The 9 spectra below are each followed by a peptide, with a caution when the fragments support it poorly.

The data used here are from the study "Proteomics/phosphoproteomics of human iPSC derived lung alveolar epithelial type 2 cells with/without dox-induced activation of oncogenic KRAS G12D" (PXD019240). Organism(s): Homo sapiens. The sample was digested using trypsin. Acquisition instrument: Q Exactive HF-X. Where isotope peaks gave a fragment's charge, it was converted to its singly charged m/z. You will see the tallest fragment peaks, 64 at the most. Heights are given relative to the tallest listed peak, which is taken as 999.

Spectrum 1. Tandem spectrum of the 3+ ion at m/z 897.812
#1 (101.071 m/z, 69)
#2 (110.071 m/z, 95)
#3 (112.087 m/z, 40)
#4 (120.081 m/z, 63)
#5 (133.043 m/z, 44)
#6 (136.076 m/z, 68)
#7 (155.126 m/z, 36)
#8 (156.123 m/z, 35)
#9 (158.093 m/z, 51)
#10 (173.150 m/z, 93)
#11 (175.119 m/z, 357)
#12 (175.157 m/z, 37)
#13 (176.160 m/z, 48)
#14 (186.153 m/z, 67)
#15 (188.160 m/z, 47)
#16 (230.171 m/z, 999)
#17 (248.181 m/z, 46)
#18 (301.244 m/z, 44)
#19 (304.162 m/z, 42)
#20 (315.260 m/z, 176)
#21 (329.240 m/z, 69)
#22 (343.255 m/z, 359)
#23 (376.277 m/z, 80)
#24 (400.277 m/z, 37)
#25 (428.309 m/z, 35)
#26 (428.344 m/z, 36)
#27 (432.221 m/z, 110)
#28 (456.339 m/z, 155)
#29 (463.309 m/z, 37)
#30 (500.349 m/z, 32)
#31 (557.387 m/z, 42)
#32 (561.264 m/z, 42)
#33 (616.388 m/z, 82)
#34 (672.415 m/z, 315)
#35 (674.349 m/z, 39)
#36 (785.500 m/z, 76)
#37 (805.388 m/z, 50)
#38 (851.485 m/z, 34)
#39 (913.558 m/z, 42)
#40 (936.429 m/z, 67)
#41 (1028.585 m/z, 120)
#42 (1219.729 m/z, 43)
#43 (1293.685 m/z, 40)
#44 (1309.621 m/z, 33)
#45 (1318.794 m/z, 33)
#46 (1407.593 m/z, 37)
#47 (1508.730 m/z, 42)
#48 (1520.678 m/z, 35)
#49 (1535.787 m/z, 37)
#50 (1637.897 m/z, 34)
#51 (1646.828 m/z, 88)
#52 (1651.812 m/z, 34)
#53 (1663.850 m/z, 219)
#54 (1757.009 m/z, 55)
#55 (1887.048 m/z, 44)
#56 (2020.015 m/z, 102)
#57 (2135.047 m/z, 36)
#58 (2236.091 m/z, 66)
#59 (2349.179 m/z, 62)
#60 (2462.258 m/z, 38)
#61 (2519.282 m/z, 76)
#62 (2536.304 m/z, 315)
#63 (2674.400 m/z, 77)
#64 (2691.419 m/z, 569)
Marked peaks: intact tag 230.17, parent 2691.42, b1 343.26, y1 175.12, b4 672.42, y11 1663.85, a1 315.26, b2 456.34, b7 1028.59, y3 432.22, y14 2020.02, y11-NH3 1646.83, b5 785.50, imm Q 101.07, y7 936.43, y16 2236.09, y17 2349.18, y1-NH3 158.09, y6 805.39, b12 1887.05, y2 304.16, y4 561.26, b3 557.39, b6 913.56, imm R-NH3 112.09, y8 1293.69, y5 674.35, y10 1535.79, a2 428.34, y15 2135.05
Shortlist: {"[+229.1629]-LITDLQDQNQK[+229.1629]MMLEQER": 0.99}
Calculated monoisotopic mass: 2690.4137 Da
Matched intensity: 69%
Bonds covered: 16 of 17
Source protein: Kinesin-1 heavy chain (KIF5B, P33176)
Precursor neutral mass: 2690.414 Da

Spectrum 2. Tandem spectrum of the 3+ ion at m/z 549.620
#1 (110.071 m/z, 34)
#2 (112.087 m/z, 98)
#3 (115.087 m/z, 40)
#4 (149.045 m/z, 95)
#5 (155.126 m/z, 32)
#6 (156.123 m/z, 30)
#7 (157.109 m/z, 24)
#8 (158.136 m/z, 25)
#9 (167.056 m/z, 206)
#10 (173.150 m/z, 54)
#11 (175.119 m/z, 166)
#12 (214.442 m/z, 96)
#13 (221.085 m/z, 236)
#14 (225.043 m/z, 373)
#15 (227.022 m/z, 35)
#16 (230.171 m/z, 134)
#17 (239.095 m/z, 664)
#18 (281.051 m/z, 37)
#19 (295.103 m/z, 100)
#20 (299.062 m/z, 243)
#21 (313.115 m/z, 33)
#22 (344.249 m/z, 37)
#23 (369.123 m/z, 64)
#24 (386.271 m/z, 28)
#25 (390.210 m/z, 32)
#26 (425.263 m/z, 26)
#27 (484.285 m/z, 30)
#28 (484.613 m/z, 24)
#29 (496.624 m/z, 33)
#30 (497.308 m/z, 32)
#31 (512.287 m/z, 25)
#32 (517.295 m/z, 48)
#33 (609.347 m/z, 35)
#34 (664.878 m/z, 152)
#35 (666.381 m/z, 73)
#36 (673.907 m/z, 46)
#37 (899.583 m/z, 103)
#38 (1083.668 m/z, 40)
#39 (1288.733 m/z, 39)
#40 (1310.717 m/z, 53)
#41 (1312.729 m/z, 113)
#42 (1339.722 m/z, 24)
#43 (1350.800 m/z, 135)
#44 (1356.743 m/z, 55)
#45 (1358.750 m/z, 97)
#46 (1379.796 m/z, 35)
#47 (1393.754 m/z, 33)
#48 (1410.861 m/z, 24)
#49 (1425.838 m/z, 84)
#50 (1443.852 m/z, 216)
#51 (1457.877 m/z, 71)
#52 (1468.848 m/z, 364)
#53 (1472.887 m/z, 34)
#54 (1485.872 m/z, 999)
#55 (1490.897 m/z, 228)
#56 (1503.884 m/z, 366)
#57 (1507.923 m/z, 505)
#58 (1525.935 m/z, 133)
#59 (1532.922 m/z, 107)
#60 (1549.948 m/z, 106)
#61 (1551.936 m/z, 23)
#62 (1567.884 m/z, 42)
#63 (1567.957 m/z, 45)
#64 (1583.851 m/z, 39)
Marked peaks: y1 175.12, intact tag 230.17, imm R-NH3 112.09, y3 390.21, b1 386.27, y1-H2O 157.11
Shortlist: {"[+229.1629]-RAS[+79.9663]M[+15.9949]K[+229.1629]ETNR": 0.85}
Calculated monoisotopic mass: 1645.8377 Da
Matched intensity: 6%
Bonds covered: 3 of 8
Source protein: Kinetochore-associated protein DSN1 homolog (DSN1, Q9H410)
Precursor neutral mass: 1645.838 Da

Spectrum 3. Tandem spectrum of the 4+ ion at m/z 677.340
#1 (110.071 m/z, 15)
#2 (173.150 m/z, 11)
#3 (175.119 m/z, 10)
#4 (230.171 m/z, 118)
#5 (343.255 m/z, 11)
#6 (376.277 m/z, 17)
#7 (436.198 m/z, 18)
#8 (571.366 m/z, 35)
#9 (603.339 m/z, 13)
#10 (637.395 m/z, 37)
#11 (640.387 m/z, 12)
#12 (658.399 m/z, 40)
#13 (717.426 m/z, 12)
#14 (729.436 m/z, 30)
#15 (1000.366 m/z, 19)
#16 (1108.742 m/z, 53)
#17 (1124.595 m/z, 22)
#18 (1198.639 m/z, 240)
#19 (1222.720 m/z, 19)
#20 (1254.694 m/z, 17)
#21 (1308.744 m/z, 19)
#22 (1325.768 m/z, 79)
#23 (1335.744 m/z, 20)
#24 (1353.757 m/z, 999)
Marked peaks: intact tag 230.17, b4 658.40, b3 571.37, b5 729.44, y8 1000.37, y3 436.20, imm H 110.07, b4-H2O 640.39, b1 343.26, y1 175.12
Shortlist: {"[+229.1629]-ILDSAPTGIK[+229.1629]HDGTMC[+57.0215]DTC[+57.0215]R": 0.90}
Calculated monoisotopic mass: 2705.3341 Da
Matched intensity: 17%
Bonds covered: 7 of 19
Source protein: E3 ubiquitin-protein ligase MIB1 (MIB1, Q86YT6)
Precursor neutral mass: 2705.331 Da

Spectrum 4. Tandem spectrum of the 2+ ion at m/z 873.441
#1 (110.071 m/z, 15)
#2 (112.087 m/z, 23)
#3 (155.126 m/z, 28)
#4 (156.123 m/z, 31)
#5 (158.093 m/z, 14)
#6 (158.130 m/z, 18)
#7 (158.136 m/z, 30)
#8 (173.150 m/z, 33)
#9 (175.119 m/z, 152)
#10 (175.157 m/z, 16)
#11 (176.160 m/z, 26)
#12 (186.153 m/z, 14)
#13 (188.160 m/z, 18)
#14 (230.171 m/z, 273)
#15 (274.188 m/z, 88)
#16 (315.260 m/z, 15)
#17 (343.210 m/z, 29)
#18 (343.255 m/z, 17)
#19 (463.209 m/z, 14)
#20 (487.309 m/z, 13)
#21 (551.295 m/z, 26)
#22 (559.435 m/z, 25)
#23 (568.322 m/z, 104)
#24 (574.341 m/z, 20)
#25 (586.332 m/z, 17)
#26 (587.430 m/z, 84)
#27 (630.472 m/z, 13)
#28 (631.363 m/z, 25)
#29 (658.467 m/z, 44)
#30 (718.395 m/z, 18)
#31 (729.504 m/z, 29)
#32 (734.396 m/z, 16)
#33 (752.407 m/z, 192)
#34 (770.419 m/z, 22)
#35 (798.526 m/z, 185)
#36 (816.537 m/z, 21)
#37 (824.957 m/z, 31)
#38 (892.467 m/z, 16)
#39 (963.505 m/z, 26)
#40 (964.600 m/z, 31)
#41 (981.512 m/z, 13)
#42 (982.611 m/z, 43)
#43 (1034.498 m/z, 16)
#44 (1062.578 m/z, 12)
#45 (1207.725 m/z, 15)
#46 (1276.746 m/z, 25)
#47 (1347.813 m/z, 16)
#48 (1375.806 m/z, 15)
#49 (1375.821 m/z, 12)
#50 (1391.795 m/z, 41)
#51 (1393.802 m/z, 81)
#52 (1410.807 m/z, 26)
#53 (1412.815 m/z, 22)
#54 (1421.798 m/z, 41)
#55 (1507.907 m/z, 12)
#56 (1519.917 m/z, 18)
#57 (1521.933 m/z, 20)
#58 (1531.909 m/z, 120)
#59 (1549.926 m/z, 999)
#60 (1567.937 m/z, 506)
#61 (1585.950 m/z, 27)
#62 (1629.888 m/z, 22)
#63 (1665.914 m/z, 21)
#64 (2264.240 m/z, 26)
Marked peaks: intact tag 230.17, y7-H3PO4 752.41, b4-H3PO4 798.53, y1 175.12, y5-H3PO4 568.32, y2 274.19, b1 587.43, b2 658.47, b6-H3PO4 982.61, b3 729.50, y3-H3PO4 343.21, a1 559.44, imm R-NH3 112.09, b8-H3PO4 1207.73, y1-NH3 158.09, a2 630.47, b6-H2O 1062.58
Shortlist: {"[+229.1629]-K[+229.1629]AAS[+79.9663]PSPQS[+79.9663]VR": 0.80, "[+229.1629]-K[+229.1629]AASPS[+79.9663]PQS[+79.9663]VR": 0.15}
The site of the modification is ambiguous.
Source protein: Serine/arginine repetitive matrix protein 1 (SRRM1, Q8IYB3)
Precursor neutral mass: 1744.867 Da

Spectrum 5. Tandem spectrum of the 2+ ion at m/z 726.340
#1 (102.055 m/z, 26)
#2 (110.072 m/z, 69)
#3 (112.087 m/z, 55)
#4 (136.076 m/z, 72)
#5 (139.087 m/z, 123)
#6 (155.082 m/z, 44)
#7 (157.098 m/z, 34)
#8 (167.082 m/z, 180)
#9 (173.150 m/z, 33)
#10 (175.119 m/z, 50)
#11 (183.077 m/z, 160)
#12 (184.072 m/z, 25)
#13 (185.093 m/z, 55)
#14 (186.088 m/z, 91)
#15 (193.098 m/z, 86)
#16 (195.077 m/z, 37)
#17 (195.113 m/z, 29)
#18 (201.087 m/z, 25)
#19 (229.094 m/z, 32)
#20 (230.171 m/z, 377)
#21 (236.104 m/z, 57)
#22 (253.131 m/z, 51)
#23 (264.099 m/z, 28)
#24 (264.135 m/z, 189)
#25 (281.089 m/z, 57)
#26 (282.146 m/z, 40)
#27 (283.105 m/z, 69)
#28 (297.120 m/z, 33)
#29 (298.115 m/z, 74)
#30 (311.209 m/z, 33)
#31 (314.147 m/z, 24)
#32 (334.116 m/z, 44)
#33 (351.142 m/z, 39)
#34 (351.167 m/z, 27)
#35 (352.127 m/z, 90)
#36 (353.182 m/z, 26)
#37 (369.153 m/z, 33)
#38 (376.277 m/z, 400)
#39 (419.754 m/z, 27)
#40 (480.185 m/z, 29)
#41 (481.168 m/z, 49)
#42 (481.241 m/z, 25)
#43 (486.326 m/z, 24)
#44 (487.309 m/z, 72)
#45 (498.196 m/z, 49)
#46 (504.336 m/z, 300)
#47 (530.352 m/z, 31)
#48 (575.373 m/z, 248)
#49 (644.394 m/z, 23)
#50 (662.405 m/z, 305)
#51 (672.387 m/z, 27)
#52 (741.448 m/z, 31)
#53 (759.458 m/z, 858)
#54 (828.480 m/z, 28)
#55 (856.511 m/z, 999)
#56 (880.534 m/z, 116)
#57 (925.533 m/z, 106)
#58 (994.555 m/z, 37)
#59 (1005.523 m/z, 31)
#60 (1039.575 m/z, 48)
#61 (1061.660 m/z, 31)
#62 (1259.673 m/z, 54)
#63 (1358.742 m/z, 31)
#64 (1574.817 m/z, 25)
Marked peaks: y6 856.51, y5 759.46, y1 376.28, intact tag 230.17, y4 662.41, y2 504.34, y3 575.37, internal PPS-H2O 264.14, internal PS-H2O 167.08, b2-H2O 183.08, y7-H3PO4 925.53, internal AN 186.09, y2-NH3 487.31, internal PS 185.09, b5-H3PO4 498.20, y8-H3PO4 1039.58, internal PPS 282.15, internal PS-CO 157.10, b3-H2O 297.12, internal NN 229.09, y5-H2O 741.45, internal PP 195.11, y6-H2O++ 419.75, internal PPSA 353.18, a1 102.06, internal PPSAQ 481.24, b2 201.09, y2-H2O 486.33, y4-H2O 644.39
Shortlist: {"[+42.0106]-SANNS[+79.9663]PPSAQK[+229.1629]": 0.99}
Calculated monoisotopic mass: 1450.6656 Da
Matched intensity: 74%
Bonds covered: 7 of 10
Source protein: Serine/threonine-protein kinase D3 (PRKD3, O94806)
Precursor neutral mass: 1450.665 Da

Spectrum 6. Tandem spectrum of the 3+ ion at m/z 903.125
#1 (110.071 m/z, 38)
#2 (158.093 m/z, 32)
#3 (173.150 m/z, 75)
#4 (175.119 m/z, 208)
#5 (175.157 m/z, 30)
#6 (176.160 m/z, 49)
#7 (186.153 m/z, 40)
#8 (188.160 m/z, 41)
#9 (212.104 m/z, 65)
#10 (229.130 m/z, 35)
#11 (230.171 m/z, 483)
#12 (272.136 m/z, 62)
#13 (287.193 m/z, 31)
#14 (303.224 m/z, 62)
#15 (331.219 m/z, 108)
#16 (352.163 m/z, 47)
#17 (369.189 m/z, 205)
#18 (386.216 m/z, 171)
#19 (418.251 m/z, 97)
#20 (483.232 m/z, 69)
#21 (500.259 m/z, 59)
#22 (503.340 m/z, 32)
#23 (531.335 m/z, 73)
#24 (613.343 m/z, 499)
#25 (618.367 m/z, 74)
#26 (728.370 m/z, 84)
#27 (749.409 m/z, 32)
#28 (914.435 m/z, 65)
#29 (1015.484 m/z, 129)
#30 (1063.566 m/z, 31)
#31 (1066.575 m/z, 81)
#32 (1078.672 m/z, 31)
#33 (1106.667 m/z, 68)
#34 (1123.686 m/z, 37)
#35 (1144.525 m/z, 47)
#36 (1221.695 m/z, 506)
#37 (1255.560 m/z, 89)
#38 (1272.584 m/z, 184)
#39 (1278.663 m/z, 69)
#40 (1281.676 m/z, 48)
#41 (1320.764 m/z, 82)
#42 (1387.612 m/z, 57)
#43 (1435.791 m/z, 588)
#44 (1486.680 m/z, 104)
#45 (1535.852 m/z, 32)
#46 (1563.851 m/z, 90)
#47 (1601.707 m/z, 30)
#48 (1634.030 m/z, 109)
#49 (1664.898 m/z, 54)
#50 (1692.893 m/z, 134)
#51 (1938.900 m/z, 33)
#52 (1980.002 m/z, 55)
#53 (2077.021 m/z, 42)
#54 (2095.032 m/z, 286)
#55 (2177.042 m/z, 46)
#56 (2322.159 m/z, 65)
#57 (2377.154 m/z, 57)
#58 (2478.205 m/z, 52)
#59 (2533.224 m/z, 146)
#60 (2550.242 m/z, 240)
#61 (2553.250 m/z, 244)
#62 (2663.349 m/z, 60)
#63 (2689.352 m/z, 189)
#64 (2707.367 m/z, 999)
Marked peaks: parent 2707.37, b9 1435.79, b7 1221.70, y5 613.34, intact tag 230.17, b15 2095.03, y1 175.12, y3-NH3 369.19, y11 1272.58, y3 386.22, b11 1692.89, y9 1015.48, b1 331.22, y13 1486.68, b2 418.25, b10 1563.85, y11-NH3 1255.56, y6 728.37, b8 1320.76, b4 618.37, b3 531.34, y4-NH3 483.23, b6 1106.67, y8 914.44, internal NP 212.10, b17 2322.16, y2-NH3 272.14, a1 303.22, y4 500.26, y12 1387.61, y19 2377.15, b14 1980.00, a11 1664.90, y10 1144.53, y17 2177.04, b15-H2O 2077.02, y1-NH3 158.09, a3 503.34, b5 749.41, a10 1535.85, a6 1078.67, y14 1601.71
Shortlist: {"[+229.1629]-TSLSMK[+229.1629]DVDQETGEDLNPNR": 0.99}
Calculated monoisotopic mass: 2706.3536 Da
Matched intensity: 78%
Bonds covered: 17 of 19
Source protein: ATP-dependent RNA helicase DHX8 (DHX8, Q14562)
Precursor neutral mass: 2706.353 Da

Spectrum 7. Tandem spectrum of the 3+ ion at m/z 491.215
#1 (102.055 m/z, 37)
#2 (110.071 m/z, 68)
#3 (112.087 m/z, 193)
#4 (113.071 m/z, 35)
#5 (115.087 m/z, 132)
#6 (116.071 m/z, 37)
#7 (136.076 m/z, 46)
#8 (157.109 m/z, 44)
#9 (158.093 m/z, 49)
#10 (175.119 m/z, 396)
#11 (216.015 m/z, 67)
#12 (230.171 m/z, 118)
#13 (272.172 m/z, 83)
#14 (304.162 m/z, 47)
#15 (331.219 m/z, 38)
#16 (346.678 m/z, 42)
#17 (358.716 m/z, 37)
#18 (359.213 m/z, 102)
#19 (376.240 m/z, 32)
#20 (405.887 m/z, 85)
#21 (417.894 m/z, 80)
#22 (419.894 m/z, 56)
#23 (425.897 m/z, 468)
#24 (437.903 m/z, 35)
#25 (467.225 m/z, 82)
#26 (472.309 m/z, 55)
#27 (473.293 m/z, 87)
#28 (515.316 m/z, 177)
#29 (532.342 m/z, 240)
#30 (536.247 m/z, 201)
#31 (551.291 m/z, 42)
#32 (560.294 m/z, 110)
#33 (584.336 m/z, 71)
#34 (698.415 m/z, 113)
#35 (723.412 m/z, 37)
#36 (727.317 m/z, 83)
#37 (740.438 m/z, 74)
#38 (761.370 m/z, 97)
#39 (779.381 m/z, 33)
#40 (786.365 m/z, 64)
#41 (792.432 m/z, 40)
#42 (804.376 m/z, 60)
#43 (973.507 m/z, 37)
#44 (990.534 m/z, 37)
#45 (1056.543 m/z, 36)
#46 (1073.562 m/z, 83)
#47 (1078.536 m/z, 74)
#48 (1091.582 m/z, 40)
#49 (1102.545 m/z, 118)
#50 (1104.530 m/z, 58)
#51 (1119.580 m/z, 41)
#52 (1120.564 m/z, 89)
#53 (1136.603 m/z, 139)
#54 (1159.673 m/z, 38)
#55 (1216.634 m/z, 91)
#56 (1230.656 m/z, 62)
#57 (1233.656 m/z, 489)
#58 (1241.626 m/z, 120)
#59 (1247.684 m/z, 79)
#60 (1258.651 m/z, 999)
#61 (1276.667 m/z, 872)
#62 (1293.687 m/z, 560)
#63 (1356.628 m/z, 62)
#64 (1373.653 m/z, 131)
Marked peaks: y1 175.12, y4-H3PO4 536.25, imm R-NH3 112.09, b2 515.32, intact tag 230.17, b1 359.21, y3 467.23, b4-H3PO4 740.44, b3-H3PO4 584.34, y1-NH3 158.09, y2 304.16, imm Y 136.08, y1-H2O 157.11, y5-H3PO4++ 346.68, a1 331.22, imm E 102.06
Shortlist: {"[+229.1629]-ERS[+79.9663]RS[+79.9663]YER": 0.99}
Calculated monoisotopic mass: 1470.6221 Da
Matched intensity: 21%
Bonds covered: 5 of 7
Source protein: Cyclin-L2 (CCNL2, Q96S94)
Precursor neutral mass: 1470.623 Da

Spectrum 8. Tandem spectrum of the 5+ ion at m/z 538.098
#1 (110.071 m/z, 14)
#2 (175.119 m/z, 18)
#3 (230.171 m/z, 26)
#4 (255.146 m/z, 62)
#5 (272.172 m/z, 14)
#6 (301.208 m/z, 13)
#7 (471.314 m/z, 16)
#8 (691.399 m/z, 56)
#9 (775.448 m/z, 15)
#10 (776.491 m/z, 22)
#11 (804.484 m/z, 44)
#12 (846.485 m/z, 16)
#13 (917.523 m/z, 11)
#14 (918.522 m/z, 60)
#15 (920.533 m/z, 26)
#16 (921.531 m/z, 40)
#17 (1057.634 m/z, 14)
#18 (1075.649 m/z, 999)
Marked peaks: intact tag 230.17, imm H 110.07, b1 301.21
Shortlist: {"[+229.1629]-ALDHAMSVASDHNVK[+229.1629]EFK[+229.1629]": 0.60}
Precursor neutral mass: 2685.454 Da

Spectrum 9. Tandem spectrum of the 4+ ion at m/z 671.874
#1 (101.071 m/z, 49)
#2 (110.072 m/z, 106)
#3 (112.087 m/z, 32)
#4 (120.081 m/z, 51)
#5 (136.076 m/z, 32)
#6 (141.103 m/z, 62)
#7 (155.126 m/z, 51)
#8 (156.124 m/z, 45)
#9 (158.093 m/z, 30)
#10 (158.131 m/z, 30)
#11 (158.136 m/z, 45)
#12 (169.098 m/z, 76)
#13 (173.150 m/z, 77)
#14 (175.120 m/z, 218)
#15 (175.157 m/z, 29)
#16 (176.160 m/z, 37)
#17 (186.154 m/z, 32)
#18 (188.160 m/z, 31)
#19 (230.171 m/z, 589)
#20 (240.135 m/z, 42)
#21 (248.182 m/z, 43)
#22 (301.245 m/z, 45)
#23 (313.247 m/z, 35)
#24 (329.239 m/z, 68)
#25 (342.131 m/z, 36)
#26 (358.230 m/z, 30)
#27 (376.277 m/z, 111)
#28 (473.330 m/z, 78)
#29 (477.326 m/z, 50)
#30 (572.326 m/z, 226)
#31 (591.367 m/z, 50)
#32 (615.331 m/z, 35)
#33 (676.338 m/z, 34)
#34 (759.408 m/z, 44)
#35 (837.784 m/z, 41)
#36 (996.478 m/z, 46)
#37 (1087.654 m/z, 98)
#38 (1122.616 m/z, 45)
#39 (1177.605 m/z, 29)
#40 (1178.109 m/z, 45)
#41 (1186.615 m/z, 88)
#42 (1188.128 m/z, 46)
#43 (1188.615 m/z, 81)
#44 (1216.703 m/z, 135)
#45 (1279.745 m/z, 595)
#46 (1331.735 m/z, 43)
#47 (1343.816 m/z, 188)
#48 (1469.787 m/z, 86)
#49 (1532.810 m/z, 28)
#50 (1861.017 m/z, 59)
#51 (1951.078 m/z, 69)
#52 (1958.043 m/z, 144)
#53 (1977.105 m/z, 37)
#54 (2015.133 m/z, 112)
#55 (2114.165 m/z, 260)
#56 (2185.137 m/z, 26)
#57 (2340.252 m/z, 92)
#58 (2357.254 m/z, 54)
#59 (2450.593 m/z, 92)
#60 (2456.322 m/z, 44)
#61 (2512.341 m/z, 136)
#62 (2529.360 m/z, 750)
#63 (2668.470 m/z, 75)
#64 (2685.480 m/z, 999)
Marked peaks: intact tag 230.17, b3 572.33, y1 175.12, y8 1216.70, imm H 110.07, y7 1087.65, b14 2340.25, b1 329.24, imm Q 101.07, a1 301.25, y9 1331.74, imm R-NH3 112.09, y1-NH3 158.09
Shortlist: {"[+229.1629]-VQDHSK[+229.1629]AEDEWK[+229.1629]AQVAR": 0.90}
Calculated monoisotopic mass: 2683.4650 Da
Matched intensity: 24%
Bonds covered: 7 of 16
Source protein: Nuclear mitotic apparatus protein 1 (NUMA1, Q14980)
Precursor neutral mass: 2683.467 Da